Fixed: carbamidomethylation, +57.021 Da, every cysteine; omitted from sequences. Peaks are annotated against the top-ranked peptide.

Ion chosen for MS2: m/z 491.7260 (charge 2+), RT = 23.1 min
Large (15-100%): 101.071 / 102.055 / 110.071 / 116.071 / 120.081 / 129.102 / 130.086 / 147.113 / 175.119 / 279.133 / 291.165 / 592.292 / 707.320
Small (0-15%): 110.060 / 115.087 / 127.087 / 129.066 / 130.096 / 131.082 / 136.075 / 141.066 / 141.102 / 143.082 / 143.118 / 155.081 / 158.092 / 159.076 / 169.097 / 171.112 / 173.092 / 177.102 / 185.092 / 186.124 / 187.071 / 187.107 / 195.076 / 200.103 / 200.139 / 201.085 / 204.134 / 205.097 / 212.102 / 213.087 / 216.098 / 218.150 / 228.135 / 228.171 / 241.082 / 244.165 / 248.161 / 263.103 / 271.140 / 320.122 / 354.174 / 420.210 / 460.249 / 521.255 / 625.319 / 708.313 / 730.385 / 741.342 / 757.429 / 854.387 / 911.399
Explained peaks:
y(1): 147.11
y(2): 204.13
y(3): 291.17
y(4): 420.21
y(5): 521.26
y(6): 592.29
y(7): 707.32
y(8): 854.39
b(2): 129.07
y(1)-H2O: 129.10
y(1)-NH3: 130.09
y(2)-H2O: 186.12
y(2)-NH3: 187.11
a(2): 101.07
int GFD: 320.12
imm(E): 102.06
imm(F): 120.08
Proposed sequence: AGFDATESGK
Conf.: 0.99
Could also be: n/a
Chemical formula: C41H63N11O17 | Calculated monoisotopic mass: 981.4403 Da | Error: -2.9 ppm | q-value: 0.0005 | From protein: Uncharacterized protein (D9Q98_008985, A0A9D4TGZ0) | Taxon: Chlorella vulgaris

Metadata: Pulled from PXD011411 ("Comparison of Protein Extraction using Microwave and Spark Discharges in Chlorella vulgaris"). organism=Chlorella vulgaris. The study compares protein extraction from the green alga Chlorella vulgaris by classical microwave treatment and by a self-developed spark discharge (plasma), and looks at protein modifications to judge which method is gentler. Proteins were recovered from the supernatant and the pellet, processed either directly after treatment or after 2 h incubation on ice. The sample: material: whole cells; treatment: spark discharge; extract: pellet; time: directly processed. Proteins were cut into peptides with trypsin. The instrument was Q Exactive, and the fragmentation method was HCD.